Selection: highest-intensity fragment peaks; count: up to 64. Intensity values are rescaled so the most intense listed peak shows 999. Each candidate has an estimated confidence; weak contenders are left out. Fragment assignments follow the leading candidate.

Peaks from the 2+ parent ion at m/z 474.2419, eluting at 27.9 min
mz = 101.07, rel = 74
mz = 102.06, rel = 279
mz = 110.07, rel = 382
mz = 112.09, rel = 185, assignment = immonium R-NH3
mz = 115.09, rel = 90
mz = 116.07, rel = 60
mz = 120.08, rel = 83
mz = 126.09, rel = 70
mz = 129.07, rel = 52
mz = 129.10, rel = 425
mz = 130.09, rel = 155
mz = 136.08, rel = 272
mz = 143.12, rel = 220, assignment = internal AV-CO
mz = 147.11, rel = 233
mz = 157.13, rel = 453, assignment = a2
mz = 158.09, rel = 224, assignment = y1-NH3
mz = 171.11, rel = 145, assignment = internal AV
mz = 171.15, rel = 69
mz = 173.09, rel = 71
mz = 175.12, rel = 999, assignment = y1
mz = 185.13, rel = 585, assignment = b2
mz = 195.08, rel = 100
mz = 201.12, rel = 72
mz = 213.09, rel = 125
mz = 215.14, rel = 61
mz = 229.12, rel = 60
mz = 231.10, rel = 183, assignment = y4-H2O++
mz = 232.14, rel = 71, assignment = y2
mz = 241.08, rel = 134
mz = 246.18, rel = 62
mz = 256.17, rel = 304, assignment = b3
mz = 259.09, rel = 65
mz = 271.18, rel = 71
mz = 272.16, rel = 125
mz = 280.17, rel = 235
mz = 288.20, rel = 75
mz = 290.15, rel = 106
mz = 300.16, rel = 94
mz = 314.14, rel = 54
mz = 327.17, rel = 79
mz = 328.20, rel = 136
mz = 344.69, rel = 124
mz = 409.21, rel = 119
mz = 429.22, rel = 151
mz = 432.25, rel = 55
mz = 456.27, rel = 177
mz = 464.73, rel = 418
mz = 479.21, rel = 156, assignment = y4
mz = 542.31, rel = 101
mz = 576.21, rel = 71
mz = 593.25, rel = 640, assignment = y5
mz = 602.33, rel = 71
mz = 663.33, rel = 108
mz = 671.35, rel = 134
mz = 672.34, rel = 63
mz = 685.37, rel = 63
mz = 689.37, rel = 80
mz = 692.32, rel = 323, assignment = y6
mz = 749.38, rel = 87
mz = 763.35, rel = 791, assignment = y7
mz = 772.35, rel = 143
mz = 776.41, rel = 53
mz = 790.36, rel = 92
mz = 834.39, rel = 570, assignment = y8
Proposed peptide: IAAVNSC(+57.02)GR (confidence 99%)
Calculated monoisotopic mass: 946.4654 Da | Mass error: +4.0 ppm | Explained intensity: 49% | Bonds covered: 7 of 8 | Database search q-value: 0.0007 | Neutral mass: 946.469 Da | Order not fixed by the main ion series: S6-C7

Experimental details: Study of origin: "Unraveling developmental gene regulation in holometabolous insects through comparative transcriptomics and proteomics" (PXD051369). The sample originates from Bombyx mori. The sample: material: whole animal; time: pupa, day 3 post-pupation; stage: pupa. The digest was prepared with trypsin. Instrument: Orbitrap Exploris 480 (fragmentation by HCD).